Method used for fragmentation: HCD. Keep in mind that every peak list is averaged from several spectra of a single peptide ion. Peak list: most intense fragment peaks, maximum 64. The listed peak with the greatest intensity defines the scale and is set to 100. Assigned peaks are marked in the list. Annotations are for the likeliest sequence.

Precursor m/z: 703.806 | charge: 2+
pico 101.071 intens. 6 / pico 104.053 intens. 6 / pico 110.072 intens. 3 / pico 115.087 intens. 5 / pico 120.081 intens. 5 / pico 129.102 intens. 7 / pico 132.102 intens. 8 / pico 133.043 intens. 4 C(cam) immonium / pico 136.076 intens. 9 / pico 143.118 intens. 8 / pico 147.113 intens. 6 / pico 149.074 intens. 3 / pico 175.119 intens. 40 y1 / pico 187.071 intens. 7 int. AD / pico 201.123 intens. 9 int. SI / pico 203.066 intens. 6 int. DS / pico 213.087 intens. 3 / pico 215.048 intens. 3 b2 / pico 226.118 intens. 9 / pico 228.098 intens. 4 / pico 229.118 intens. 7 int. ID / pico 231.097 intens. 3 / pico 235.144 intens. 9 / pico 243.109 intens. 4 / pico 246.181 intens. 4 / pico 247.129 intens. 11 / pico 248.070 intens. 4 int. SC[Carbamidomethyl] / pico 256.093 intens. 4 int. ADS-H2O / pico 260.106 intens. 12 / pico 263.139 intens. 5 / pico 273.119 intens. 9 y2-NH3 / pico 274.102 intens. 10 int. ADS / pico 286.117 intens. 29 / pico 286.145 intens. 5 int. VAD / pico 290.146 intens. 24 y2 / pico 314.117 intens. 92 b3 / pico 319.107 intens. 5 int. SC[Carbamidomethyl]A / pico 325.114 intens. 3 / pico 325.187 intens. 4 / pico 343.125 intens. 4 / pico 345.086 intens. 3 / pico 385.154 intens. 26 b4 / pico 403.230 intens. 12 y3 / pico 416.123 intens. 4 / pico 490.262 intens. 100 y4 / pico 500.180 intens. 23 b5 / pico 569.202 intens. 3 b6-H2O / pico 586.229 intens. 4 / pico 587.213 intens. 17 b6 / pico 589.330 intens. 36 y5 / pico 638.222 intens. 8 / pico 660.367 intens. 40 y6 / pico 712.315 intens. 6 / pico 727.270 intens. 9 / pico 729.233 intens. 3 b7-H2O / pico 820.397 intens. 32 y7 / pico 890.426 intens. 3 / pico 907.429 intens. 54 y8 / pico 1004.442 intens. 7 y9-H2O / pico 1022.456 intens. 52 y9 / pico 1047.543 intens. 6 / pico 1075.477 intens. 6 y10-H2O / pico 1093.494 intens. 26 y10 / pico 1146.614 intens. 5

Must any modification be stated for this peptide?
Yes. On the peptide: cyclised carbamidomethylation on C1 and carbamidomethylation on C7.

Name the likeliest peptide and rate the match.
C[Pyro-carbamidomethyl]AVADSC[Carbamidomethyl]AVSIDR
Match confidence: 0.99
Other possibilities: n/a

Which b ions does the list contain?
b2, b3, b4, b5 and b6.

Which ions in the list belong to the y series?
y1, y2, y3, y4, y5, y6, y7, y8, y9 and y10.

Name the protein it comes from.
Uncharacterized protein YgeY (ygeY, P65807), residues 252 to 264.